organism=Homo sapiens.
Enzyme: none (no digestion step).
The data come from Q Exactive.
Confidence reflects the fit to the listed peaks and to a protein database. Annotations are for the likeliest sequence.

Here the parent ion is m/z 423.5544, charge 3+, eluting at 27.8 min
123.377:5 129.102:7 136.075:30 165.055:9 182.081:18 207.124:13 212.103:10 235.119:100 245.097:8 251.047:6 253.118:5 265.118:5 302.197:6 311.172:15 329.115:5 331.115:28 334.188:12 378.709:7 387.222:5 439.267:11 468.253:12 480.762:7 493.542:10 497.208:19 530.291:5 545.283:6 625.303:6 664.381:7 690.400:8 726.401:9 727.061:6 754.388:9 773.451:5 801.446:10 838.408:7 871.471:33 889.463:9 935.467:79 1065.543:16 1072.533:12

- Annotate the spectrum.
  182.08 [y1 +Y], 253.12 [y2 +A], 497.21 [y4 +PM(ox)], 625.30 [y5 +K], 838.41 [y7 +NV], 935.47 [y8 +P], 1072.53 [y9 +H], 334.19 [b3 +VPH], 545.28 [b5 +PN], 871.47 [y8-CH4SO], 311.17 [int. PNV], 439.27 [int. PNVK], 136.08 [immonium Y]

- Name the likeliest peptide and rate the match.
  VPHPNVKPM(ox)AY 99%

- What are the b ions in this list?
  b3 and b5.